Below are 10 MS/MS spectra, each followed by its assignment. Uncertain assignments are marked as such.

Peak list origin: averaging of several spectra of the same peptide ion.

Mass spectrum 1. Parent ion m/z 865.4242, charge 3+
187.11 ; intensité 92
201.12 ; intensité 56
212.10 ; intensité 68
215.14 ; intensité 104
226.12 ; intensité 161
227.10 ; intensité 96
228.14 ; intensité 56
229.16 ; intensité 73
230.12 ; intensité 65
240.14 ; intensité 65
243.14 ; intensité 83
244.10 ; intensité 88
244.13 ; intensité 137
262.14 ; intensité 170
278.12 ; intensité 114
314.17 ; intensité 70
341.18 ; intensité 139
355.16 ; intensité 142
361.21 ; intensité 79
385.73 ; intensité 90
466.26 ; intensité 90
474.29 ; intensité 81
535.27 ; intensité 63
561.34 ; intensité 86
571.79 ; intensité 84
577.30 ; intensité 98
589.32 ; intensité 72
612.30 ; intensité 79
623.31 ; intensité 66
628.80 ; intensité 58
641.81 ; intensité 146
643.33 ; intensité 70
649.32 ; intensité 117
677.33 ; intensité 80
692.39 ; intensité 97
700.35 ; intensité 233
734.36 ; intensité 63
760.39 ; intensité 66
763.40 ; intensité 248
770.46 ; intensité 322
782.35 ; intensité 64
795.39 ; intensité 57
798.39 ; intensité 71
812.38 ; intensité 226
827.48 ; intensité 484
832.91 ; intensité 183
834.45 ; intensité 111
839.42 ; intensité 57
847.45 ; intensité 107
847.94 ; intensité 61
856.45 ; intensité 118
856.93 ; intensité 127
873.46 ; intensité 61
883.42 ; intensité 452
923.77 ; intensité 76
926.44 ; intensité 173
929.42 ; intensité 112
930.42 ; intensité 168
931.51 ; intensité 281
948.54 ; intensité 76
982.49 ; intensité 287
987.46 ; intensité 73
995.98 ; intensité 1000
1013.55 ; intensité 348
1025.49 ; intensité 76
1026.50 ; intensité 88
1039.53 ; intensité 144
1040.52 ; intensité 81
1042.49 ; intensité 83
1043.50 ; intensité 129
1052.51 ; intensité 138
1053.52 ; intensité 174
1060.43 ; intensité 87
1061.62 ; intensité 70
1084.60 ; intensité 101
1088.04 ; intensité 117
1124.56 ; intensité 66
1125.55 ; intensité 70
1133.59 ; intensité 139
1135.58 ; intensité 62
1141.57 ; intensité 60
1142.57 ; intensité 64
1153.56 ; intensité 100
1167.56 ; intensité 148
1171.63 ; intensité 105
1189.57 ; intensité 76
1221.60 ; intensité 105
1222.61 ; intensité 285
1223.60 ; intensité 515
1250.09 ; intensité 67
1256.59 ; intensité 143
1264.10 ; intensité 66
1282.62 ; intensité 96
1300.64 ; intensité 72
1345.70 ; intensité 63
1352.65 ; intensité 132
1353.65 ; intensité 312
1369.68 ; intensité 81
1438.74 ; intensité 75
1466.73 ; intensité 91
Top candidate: SVANSQDIDLVVDANAVAYNSSDVK, more likely than not or SVANSQDIDLVVN[Deamidated]ANAVAYNSSDVK, less likely
Assignments, assuming the first: b2 at 187.11; y2-17 at 229.16; b3-18 at 240.14; internal-VVD at 314.17; b4-17 at 355.16; y3 at 361.21; y5 at 535.27; y6 at 649.32; y13^2 at 677.33; y7 at 812.38; y16^2 at 832.91; y8 at 883.42; b9 at 930.42; y9 at 982.49; y19-17^2 at 995.98; b10-18 at 1025.49; b10-18 iso1 at 1026.50; b10 at 1043.50; y10 at 1053.52; b11-18 at 1124.56; b11-17 at 1125.55; b11 at 1142.57; y11 at 1167.56; y12-17 at 1221.60; y13 at 1353.65

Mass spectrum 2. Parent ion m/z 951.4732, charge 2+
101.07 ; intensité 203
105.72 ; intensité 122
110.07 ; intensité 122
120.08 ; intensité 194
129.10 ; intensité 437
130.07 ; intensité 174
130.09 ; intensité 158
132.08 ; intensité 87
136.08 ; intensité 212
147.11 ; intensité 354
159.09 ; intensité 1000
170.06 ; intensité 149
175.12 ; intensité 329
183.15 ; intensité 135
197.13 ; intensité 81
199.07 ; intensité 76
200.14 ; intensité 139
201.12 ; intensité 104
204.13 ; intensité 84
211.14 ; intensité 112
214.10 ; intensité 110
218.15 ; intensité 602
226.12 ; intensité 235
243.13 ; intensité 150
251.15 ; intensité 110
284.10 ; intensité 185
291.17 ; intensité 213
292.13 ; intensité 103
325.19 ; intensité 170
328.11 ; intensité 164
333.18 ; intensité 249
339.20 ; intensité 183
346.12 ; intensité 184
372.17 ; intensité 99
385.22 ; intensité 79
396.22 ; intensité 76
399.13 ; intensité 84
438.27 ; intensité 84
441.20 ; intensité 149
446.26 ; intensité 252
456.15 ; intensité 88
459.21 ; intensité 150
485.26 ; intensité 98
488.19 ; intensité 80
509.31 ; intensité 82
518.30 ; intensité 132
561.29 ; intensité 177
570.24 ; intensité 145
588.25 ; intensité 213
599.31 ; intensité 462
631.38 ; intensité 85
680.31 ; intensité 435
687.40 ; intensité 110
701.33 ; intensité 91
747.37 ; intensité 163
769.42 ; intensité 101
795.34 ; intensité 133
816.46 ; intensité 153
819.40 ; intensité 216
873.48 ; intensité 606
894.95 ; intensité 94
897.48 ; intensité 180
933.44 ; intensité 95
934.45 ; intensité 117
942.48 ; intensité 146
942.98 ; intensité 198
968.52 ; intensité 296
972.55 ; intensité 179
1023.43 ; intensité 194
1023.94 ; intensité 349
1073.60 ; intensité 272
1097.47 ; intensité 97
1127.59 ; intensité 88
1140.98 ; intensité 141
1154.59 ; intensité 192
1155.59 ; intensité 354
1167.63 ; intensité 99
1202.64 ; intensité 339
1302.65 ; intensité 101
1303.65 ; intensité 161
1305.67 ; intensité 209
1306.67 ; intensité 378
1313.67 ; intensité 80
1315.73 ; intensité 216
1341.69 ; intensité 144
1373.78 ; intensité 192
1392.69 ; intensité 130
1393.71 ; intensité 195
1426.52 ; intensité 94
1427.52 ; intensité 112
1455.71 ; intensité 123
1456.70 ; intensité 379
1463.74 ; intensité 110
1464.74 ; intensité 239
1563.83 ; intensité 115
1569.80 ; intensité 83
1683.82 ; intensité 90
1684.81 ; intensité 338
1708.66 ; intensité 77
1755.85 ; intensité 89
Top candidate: RVEVDGIQ[Deamidated]AWWDLDAK, almost certain
Bond coverage: 10 of 15
Assignments: y1-18 at 129.10; y1-17 at 130.09; y1 at 147.11; imm W at 159.09; y2-18 at 200.14; y2-17 at 201.12; y2 at 218.15; y3 at 333.18; b3 at 385.22; y4 at 446.26; b9^2 at 485.26; internal-WWD at 488.19; y5 at 561.29; b5 at 599.31; y12-17^2 at 701.33; y6 at 747.37; b7 at 769.42; y7 at 933.44; parent-18^2 at 942.48; parent-17^2 at 942.98; a10 at 1127.59; b10 at 1155.59; y11 at 1303.65; a11 at 1313.67; b11 at 1341.69; b12 at 1456.70; b13 at 1569.80; b14 at 1684.81; b15 at 1755.85

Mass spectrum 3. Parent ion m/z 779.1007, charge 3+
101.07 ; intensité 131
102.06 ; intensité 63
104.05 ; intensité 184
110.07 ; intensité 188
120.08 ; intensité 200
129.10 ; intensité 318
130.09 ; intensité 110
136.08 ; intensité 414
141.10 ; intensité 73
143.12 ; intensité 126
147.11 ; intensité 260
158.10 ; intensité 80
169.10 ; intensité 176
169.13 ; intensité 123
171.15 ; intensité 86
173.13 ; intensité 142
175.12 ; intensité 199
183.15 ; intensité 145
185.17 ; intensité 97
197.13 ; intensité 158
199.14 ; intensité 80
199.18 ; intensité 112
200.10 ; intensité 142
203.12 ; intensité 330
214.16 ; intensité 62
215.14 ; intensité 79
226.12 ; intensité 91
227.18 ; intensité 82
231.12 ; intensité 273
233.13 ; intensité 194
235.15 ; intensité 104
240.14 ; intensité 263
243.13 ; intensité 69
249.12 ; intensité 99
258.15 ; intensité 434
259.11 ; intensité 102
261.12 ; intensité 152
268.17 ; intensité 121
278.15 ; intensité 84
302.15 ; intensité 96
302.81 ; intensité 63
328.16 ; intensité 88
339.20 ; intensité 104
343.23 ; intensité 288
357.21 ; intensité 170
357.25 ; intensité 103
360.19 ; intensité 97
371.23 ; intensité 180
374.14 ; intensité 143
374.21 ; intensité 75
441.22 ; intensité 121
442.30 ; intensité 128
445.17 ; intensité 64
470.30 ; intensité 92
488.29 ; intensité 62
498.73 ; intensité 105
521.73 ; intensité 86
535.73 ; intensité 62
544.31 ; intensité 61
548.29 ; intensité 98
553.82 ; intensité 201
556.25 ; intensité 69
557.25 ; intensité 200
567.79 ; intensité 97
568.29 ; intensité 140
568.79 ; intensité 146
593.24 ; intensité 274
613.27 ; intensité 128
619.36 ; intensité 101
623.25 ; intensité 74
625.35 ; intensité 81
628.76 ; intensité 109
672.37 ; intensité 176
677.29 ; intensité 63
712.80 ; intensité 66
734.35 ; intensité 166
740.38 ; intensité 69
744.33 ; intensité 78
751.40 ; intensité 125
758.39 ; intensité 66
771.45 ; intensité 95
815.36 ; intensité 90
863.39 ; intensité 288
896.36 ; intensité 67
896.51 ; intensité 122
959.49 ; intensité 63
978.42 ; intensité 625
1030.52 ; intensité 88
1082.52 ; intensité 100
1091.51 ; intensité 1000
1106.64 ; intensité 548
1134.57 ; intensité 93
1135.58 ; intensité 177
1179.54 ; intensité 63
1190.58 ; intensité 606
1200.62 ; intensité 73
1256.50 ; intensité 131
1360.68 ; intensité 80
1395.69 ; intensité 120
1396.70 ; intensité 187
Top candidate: MVAQQISIASTVPIGTLHMPLK, highly likely
Bond coverage: 9 of 21
Assignments: imm Q at 101.07; imm M at 104.05; imm H at 110.07; y1-18 at 129.10; y1-17 at 130.09; y1 at 147.11; a2 at 203.12; b2 at 231.12; b3 at 302.15; y3 at 357.25; y4 at 488.29; y10^2 at 553.82; y5 at 625.35; b7-18 at 740.38; b7 at 758.39; y8 at 896.51; y10 at 1106.64

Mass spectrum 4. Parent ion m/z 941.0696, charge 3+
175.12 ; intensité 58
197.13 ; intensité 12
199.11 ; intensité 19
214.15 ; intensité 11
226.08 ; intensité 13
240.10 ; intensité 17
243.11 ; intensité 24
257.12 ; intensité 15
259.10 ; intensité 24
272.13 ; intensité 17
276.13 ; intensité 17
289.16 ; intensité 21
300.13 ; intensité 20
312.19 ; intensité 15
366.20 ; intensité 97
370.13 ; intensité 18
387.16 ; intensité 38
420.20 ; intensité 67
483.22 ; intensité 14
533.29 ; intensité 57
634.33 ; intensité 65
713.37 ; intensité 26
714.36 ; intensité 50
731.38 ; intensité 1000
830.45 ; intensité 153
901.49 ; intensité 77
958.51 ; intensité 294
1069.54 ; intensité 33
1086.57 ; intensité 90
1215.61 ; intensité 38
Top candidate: SCGHCDACISGNQINCEQGAVPTIMNR, highly likely
Bond coverage: 11 of 26
Assignments: y1 at 175.12; internal-VP at 197.13; internal-PT at 199.11; internal-NQ at 243.11; internal-QGA at 257.12; internal-SGN at 259.10; y2-17 at 272.13; y2 at 289.16; internal-GNQ at 300.13; internal-PTI at 312.19; y6^2 at 366.20; internal-SGNQ at 387.16; y3 at 420.20; y4 at 533.29; y5 at 634.33; y6-18 at 713.37; y6-17 at 714.36; y6 at 731.38; y7 at 830.45; y8 at 901.49; y9 at 958.51; y10-17 at 1069.54; y10 at 1086.57; y11 at 1215.61

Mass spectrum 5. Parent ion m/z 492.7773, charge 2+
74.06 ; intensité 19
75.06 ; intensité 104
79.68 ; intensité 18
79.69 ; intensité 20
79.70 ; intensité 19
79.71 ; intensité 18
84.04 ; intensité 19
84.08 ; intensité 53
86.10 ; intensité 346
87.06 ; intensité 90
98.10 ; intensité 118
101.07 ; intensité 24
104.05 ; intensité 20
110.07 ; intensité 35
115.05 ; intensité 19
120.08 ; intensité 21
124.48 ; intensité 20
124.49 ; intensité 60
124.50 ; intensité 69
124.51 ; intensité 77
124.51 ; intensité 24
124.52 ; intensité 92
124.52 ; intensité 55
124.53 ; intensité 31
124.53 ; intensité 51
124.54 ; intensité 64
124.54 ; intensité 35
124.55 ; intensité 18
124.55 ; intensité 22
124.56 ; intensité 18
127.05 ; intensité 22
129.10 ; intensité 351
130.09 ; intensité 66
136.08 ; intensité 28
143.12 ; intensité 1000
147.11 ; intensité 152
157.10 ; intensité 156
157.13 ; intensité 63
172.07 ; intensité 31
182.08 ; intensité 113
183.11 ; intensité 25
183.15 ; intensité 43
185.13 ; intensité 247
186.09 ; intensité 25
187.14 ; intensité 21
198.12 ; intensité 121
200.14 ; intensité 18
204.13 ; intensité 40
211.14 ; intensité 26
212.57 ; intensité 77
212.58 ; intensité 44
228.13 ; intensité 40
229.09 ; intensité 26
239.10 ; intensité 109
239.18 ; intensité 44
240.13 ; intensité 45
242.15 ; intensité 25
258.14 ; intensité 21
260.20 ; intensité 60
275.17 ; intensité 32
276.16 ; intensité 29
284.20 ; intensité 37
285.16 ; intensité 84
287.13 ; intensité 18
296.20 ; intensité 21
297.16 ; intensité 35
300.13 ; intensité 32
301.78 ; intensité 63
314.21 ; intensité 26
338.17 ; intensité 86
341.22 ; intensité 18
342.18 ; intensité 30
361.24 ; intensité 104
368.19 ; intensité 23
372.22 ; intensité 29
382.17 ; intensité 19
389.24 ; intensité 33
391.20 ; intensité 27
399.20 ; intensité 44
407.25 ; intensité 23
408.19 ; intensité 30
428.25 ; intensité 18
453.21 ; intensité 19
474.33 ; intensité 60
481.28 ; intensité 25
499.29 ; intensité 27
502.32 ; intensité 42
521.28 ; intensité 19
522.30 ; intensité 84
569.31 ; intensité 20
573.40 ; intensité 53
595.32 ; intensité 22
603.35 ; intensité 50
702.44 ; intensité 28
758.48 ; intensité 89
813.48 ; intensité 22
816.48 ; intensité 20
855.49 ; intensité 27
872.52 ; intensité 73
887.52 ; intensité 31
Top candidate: GNPLASAVAGK, highly likely
Bond coverage: 5 of 10
Assignments: imm K-17 at 84.08; imm L/I at 86.10; imm N at 87.06; y1-18 at 129.10; y1-17 at 130.09; y1 at 147.11; b2 at 172.07; y2 at 204.13; y3-17 at 258.14; y3 at 275.17; y9^2 at 407.25; y5-17 at 428.25; y7 at 603.35; y9 at 813.48

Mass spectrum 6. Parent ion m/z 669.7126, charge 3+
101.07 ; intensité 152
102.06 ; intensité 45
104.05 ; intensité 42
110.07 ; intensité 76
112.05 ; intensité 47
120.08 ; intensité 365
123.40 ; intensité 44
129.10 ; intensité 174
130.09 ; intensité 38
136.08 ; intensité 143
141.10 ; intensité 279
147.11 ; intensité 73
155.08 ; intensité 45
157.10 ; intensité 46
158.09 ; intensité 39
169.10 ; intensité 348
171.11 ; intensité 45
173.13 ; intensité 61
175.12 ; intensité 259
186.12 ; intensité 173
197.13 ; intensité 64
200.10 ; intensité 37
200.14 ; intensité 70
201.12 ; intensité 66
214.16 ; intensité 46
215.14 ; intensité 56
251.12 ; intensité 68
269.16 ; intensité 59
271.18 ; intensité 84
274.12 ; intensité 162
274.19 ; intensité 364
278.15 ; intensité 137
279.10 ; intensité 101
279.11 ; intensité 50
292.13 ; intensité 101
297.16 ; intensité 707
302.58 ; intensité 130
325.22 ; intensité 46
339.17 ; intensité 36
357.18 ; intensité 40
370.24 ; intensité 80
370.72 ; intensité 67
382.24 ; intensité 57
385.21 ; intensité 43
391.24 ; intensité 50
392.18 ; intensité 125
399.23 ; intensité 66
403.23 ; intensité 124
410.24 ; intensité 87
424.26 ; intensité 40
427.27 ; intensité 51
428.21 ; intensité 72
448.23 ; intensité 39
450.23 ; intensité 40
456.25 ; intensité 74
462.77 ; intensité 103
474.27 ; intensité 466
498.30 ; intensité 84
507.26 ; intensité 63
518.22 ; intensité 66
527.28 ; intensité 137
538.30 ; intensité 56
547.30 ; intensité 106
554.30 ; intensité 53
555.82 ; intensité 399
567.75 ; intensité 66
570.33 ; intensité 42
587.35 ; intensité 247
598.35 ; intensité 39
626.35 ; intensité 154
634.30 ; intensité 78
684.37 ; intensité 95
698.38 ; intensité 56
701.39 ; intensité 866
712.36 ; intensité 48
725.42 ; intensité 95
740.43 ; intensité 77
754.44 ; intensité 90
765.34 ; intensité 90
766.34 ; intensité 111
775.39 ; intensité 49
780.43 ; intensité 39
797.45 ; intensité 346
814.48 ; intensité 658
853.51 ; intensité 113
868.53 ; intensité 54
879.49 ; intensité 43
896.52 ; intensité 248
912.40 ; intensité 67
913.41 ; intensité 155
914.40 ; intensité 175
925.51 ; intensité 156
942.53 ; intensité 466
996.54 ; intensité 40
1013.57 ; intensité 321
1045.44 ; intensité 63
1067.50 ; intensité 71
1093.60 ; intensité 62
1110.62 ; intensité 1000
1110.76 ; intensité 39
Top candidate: KVVAD[Carboxy]IAGVPAQINIAEVR, almost certain
Bond coverage: 10 of 18
Assignments: imm Q at 101.07; imm E at 102.06; internal-GV-28 at 129.10; internal-PA-28 at 141.10; internal-GV at 157.10; y1-17 at 158.09; internal-PA at 169.10; internal-VA at 171.11; y1 at 175.12; internal-VP at 197.13; internal-AQ at 200.10; y2 at 274.19; internal-PAQ at 297.16; y7-17^2 at 399.23; y3 at 403.23; internal-PAQI at 410.24; internal-NIAE at 428.21; y8-18^2 at 462.77; y4 at 474.27; y10-17^2 at 547.30; y10^2 at 555.82; y5-17 at 570.33; y5 at 587.35; y6-17 at 684.37; y6 at 701.39; b8-18 at 780.43; y7-17 at 797.45; y7 at 814.48; b9-18 at 879.49; y8-17 at 925.51; y8 at 942.53; y9-17 at 996.54; y9 at 1013.57; y10-17 at 1093.60; y10 at 1110.62

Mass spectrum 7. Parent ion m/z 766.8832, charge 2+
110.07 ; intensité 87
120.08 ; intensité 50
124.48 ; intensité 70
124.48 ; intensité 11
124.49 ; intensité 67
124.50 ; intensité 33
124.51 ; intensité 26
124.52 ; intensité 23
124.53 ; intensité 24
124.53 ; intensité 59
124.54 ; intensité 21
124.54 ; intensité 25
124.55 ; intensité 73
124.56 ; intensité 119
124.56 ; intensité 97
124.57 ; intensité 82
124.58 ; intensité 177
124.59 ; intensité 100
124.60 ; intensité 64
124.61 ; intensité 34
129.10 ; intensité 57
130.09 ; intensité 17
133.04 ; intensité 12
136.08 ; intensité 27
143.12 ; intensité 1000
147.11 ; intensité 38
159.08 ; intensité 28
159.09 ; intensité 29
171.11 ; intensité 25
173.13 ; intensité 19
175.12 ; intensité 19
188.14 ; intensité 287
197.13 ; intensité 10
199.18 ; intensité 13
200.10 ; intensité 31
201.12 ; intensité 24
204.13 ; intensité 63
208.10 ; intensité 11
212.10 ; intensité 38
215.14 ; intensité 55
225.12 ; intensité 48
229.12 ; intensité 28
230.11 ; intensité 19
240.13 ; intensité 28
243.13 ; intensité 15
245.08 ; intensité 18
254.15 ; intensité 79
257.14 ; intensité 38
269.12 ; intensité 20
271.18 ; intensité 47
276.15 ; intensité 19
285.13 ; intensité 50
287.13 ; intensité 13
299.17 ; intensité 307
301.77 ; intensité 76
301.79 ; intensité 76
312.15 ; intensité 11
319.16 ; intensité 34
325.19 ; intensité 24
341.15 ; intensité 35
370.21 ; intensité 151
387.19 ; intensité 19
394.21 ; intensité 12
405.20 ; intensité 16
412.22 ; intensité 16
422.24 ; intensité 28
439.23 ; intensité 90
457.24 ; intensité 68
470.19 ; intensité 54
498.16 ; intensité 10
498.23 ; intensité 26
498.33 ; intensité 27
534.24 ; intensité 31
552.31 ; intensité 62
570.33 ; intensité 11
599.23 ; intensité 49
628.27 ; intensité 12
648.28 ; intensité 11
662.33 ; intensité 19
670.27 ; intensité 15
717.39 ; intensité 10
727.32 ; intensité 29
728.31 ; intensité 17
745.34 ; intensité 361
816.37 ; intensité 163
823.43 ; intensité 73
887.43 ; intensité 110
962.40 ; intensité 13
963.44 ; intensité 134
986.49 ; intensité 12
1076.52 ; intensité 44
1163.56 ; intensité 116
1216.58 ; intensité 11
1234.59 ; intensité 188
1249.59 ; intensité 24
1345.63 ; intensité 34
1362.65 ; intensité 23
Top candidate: [Carbamidomethyl]-IQASLFAPNEEEK, almost certain
Bond coverage: 12 of 12
Assignments: imm F at 120.08; y1-18 at 129.10; y1-17 at 130.09; a1 at 143.12; y1 at 147.11; internal-AS at 159.08; b1 at 171.11; internal-SL-28 at 173.13; internal-QA at 200.10; internal-SL at 201.12; internal-PN at 212.10; internal-QAS-18 at 269.12; a2 at 271.18; y2 at 276.15; internal-QAS at 287.13; b2 at 299.17; internal-PNE at 341.15; b3 at 370.21; y3-18 at 387.19; y3 at 405.20; b4-18 at 439.23; b4 at 457.24; internal-PNEE at 470.19; y4 at 534.24; b5-18 at 552.31; b5 at 570.33; internal-PNEEE at 599.23; y5 at 648.28; b6 at 717.39; y6-18 at 727.32; y6-17 at 728.31; y6 at 745.34; y7 at 816.37; y8 at 963.44; y9 at 1076.52; y10 at 1163.56; y11-18 at 1216.58; y11 at 1234.59; y12-17 at 1345.63; y12 at 1362.65

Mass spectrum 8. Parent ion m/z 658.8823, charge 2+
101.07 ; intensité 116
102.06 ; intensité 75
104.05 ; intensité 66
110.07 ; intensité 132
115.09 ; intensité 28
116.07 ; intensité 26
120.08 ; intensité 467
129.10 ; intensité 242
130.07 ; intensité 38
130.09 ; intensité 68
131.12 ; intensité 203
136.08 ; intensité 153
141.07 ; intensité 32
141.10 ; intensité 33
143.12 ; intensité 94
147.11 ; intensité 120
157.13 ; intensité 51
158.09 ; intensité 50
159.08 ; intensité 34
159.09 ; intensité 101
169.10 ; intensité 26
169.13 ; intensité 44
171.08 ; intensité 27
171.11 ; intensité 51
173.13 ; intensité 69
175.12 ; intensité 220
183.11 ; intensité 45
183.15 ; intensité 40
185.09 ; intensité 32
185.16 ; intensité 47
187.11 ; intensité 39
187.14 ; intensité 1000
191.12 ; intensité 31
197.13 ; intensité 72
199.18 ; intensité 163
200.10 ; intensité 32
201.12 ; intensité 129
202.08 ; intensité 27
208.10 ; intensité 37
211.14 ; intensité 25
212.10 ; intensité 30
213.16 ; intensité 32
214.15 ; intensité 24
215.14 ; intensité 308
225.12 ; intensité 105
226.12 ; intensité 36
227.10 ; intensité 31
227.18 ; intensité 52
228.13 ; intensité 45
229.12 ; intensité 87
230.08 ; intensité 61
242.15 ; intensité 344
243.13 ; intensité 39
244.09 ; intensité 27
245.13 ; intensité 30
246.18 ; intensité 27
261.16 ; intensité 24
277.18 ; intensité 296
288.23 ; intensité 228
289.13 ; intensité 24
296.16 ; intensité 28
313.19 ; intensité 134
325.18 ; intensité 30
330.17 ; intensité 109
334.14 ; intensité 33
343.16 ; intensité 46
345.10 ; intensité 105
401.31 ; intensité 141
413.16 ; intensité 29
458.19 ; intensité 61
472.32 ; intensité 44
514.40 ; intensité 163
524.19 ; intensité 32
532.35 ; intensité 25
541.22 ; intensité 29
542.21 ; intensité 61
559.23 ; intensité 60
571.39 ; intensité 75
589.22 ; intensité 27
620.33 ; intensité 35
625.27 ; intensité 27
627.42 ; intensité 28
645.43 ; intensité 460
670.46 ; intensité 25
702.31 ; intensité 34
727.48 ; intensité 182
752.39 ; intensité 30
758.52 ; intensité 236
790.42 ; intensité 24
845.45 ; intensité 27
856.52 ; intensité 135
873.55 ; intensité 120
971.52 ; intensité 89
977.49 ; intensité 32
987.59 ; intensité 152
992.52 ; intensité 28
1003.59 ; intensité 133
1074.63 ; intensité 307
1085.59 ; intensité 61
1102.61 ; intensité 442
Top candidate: LQAF[Deamidated]EGVVIAIR, almost certain
Bond coverage: 8 of 11
Assignments: imm Q at 101.07; imm E at 102.06; imm F at 120.08; y1-17 at 158.09; y1 at 175.12; a2 at 214.15; b2-17 at 225.12; b2 at 242.15; b3-17 at 296.16; b3 at 313.19; y4 at 472.32; y5 at 571.39; y6 at 670.46; y7 at 727.48; y8 at 856.52

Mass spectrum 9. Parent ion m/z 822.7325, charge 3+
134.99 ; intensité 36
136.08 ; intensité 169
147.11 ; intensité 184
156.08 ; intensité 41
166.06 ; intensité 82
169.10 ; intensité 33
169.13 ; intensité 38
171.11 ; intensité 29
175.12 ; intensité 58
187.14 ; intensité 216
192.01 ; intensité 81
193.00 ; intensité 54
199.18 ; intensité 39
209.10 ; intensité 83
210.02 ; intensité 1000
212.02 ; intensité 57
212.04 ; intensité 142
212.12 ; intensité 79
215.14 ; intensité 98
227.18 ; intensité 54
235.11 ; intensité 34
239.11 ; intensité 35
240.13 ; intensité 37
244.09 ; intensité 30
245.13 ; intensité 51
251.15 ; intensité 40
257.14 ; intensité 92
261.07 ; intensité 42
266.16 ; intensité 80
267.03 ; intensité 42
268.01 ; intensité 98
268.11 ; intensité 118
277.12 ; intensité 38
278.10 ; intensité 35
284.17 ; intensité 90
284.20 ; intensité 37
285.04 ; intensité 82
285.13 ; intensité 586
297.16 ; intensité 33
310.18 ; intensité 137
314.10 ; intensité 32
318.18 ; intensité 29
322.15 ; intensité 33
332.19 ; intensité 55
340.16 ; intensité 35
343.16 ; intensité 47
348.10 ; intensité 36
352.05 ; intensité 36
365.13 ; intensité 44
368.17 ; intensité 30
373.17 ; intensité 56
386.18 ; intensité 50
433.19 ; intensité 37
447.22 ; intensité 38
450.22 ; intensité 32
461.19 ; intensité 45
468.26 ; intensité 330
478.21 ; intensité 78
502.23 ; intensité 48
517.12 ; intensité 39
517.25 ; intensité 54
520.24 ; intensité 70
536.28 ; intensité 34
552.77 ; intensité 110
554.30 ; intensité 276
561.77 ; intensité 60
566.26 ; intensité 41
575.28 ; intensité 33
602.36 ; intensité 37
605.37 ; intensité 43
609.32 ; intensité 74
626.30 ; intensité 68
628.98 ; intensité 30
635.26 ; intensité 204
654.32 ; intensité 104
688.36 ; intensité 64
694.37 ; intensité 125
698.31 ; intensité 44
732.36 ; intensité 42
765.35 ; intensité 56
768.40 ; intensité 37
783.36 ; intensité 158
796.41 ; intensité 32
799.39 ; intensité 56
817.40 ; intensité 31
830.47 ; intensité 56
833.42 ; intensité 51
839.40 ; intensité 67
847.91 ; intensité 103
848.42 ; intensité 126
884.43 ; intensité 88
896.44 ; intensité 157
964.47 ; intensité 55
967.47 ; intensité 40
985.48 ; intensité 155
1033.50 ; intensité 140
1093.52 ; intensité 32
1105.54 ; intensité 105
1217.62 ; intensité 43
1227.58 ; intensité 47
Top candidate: SLERDNC[Carbamidomethyl]GFGLIAHIEGEPSHK, almost certain
Bond coverage: 11 of 21
Assignments: y1 at 147.11; y2-18 at 266.16; y2 at 284.17; internal-GLI at 284.20; internal-FGL at 318.18; internal-PSH at 322.15; internal-C[Carbamidomethyl]GF at 365.13; internal-RDN at 386.18; y4 at 468.26; y9^2 at 517.25; y10^2 at 552.77; y11^2 at 609.32; y6 at 654.32; y13^2 at 694.37; b6-17 at 698.31; y7-18 at 765.35; y7 at 783.36; y15^2 at 796.41; b15-18^2 at 833.42; y8 at 896.44; y9 at 1033.50; y11 at 1217.62

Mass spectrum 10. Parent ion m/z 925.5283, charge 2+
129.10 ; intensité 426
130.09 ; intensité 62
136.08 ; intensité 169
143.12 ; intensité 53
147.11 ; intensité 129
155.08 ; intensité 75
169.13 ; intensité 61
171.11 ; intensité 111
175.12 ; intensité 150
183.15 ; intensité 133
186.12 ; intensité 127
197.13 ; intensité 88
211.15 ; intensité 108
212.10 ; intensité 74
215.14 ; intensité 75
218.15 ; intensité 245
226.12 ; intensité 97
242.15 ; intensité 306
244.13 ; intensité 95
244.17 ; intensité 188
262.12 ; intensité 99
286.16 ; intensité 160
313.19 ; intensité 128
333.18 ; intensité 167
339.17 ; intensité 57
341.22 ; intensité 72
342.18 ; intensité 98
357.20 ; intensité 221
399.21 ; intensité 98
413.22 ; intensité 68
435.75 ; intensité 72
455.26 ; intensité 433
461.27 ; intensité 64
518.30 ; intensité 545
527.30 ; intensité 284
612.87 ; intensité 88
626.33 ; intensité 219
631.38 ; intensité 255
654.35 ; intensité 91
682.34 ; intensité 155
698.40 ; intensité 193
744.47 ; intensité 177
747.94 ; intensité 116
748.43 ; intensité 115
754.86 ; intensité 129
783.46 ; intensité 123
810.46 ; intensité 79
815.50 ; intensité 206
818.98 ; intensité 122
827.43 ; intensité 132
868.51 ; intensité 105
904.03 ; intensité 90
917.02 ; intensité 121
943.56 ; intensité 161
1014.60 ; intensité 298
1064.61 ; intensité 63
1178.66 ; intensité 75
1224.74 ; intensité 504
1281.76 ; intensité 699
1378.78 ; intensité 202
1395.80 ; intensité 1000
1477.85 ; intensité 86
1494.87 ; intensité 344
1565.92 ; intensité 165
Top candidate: [Carbamyl]-AVAAVNGPIAQALIGKDAK, almost certain
Bond coverage: 17 of 18
Assignments: y1-18 at 129.10; y1-17 at 130.09; internal-VA-28 at 143.12; y1 at 147.11; internal-GP at 155.08; internal-VA at 171.11; internal-PI-28 at 183.15; a2 at 186.12; internal-PI at 211.15; y2 at 218.15; internal-VAA at 242.15; internal-KD at 244.13; internal-IAQ at 313.19; y3 at 333.18; internal-VAAV at 341.22; internal-AVNG at 342.18; b5 at 455.26; y4 at 461.27; y5 at 518.30; y12^2 at 612.87; b7 at 626.33; y6 at 631.38; y14^2 at 698.40; y7 at 744.47; y15^2 at 747.94; y16^2 at 783.46; y17-17^2 at 810.46; y8 at 815.50; y17^2 at 818.98; y18^2 at 868.51; parent-17^2 at 917.02; y9 at 943.56; y10 at 1014.60; y12 at 1224.74; y13 at 1281.76; y14-17 at 1378.78; y14 at 1395.80; y15-17 at 1477.85; y15 at 1494.87; y16 at 1565.92

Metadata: The sample derives from Escherichia coli. The method of fragmentation was HCD.